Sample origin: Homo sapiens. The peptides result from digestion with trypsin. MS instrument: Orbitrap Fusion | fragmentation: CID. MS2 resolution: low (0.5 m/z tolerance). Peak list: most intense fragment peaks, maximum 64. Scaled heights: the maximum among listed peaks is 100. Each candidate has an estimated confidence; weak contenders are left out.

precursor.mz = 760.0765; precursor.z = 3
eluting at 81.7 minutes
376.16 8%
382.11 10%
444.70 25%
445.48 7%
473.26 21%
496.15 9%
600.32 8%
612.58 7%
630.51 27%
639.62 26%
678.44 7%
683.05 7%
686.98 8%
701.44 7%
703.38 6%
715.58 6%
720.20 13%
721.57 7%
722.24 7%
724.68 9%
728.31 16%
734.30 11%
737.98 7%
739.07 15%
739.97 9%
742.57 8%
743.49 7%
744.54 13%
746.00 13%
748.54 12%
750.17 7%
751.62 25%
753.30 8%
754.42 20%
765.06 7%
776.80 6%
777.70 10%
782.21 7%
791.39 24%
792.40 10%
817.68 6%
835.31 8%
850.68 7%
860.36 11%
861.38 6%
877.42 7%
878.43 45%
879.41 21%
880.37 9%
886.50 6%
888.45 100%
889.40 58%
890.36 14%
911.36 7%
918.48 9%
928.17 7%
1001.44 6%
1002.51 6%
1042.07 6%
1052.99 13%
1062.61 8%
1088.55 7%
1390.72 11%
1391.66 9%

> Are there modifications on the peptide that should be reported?
Yes, it is modified: a TMT 6/10/11-plex tag on the N-terminus.

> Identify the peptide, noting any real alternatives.
[TMT6plex]-VDLSFSPSQSLPASHAHLR - 0.99

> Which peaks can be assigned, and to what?
y8++ 444.70
y4 496.15
b10-H2O++ 630.51
b10++ 639.62
b11-H2O++ 686.98
y6-NH3 703.38
y14++ or b12++ 744.54
p-H2O+++ 754.42
y7 or b5 791.39
b6-H2O 860.36
b6 878.43
b6 iso1 879.41
y8 888.45
y8 iso1 889.40
y9 1001.44
b18++ 1052.99
b8 1062.61
y10 1088.55
b11 1390.72
b11 iso1 1391.66

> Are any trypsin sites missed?
No, none.

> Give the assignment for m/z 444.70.
m/z 444.70: y8++, the last 8 residues (PASHAHLR), charge 2+.